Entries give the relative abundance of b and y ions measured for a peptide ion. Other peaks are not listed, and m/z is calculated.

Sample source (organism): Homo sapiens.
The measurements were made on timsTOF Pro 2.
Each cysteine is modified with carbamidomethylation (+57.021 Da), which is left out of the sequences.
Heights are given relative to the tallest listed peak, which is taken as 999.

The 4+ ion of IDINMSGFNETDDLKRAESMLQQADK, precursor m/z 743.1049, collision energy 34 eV
229.118 308 b(2)+
333.177 617 y(3)+
342.202 138 b(3)+
456.245 489 b(4)+
702.378 106 y(6)+
759.409 223 y(13)++
816.922 266 y(14)++
874.436 255 y(15)++
920.451 255 y(8)+
924.960 999 y(16)++
989.481 776 y(17)++
992.451 393 b(9)+
1046.502 340 y(18)++
1120.530 659 y(10)+
1148.547 170 y(20)++
1192.063 670 y(21)++
1404.726 234 y(12)+

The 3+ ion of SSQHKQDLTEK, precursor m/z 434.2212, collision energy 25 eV
377.203 389 y(3)+
406.188 810 b(7)++
499.767 810 y(8)++
513.254 337 b(9)++
568.284 105 b(5)+
577.775 999 b(10)++
605.314 231 y(5)+
696.342 116 b(6)+
733.373 252 y(6)+
811.369 105 b(7)+
861.468 105 y(7)+
998.527 400 y(8)+

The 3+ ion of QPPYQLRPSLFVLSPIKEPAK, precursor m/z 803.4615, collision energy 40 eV
315.203 591 y(3)+
391.742 642 y(7)++
435.258 826 y(8)++
444.245 235 y(4)+
541.334 459 y(10)++
572.340 591 y(5)+
614.869 795 y(11)++
671.411 347 y(12)++
685.424 489 y(6)+
782.477 714 y(7)+
841.504 245 y(15)++
869.509 999 y(8)+
898.046 265 y(16)++
982.593 133 y(9)+
1081.662 255 y(10)+
1092.133 856 y(19)++
1228.730 224 y(11)+
1525.899 622 y(14)+

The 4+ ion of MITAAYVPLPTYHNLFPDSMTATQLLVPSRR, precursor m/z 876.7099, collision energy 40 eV
245.132 767 b(2)+
346.180 550 b(3)+
417.217 622 b(4)+
488.254 709 b(5)+
515.305 999 y(4)+
651.317 594 b(6)+
730.406 608 y(13)++
750.385 362 b(7)+
836.446 449 y(15)++
909.980 811 y(16)++
966.522 145 y(17)++
1224.129 449 y(21)++
1272.655 652 y(22)++
1372.773 550 y(12)+
1377.723 145 y(24)++
1459.805 145 y(13)+

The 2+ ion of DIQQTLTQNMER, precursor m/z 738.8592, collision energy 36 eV
304.162 229 y(2)+
357.177 284 b(3)+
435.202 201 y(3)+
485.235 784 b(4)+
549.245 999 y(4)+
586.283 160 b(5)+
677.304 805 y(5)+
699.367 416 b(6)+
778.351 597 y(6)+
800.415 416 b(7)+
891.435 486 y(7)+
992.483 354 y(8)+
1042.516 160 b(9)+
1120.542 708 y(9)+
1248.600 160 y(10)+

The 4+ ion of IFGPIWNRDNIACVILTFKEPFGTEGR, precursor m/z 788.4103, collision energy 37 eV
415.234 152 b(4)+
634.817 784 y(11)++
691.359 367 y(12)++
763.373 784 y(7)+
797.435 999 y(14)++
1020.511 809 y(9)+
1167.579 594 y(10)+
1268.627 683 y(11)+

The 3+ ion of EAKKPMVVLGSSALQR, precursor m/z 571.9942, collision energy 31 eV
329.182 445 b(3)+
416.262 159 y(3)+
442.257 420 b(8)++
457.277 83 b(4)+
487.299 439 y(4)+
527.310 140 b(10)++
574.331 64 y(5)+
614.342 420 b(12)++
629.353 496 y(12)++
661.363 560 y(6)+
685.370 350 b(6)+
693.400 95 y(13)++
718.384 999 y(7)+
784.439 255 b(7)+
831.468 477 y(8)+
883.507 83 b(8)+
930.537 350 y(9)+
1029.605 83 y(10)+

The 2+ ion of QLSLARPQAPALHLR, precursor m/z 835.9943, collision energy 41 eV
706.436 999 y(6)+
777.473 465 y(7)+
965.553 511 b(9)+
1002.584 767 y(9)+
1246.727 232 b(12)+

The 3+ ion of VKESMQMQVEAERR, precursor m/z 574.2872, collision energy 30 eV
330.675 574 y(5)++
331.220 268 y(2)+
357.213 527 b(3)+
380.209 527 y(6)++
444.238 537 y(7)++
444.245 925 b(4)+
509.759 592 y(8)++
531.300 120 y(4)+
573.788 185 y(9)++
575.286 231 b(5)+
631.299 268 b(11)++
639.308 666 y(10)++
682.824 999 y(11)++
747.345 916 y(12)++
759.411 231 y(6)+
811.393 102 y(13)++
887.469 481 y(7)+
962.443 102 b(8)+
1018.510 194 y(8)+

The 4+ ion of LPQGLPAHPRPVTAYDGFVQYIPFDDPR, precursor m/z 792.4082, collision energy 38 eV
211.144 274 b(2)+
272.172 999 y(2)+
339.203 64 b(3)+
373.677 312 y(6)++
387.199 299 y(3)+
396.224 165 b(4)+
502.226 248 y(4)+
509.308 312 b(5)+
649.294 426 y(5)+
677.398 337 b(7)+
727.359 153 y(12)++
746.347 662 y(6)+
814.457 127 b(8)+
857.457 159 b(16)++
859.431 235 y(7)+
885.968 210 b(17)++
911.510 204 b(9)+
959.502 216 b(18)++
1009.036 216 b(19)++
1022.494 382 y(8)+
1073.066 235 b(20)++
1128.558 318 y(19)++
1150.553 312 y(9)+
1154.597 312 b(21)++
1211.139 153 b(22)++
1245.614 363 y(21)++
1249.621 210 y(10)+
1329.659 64 y(23)++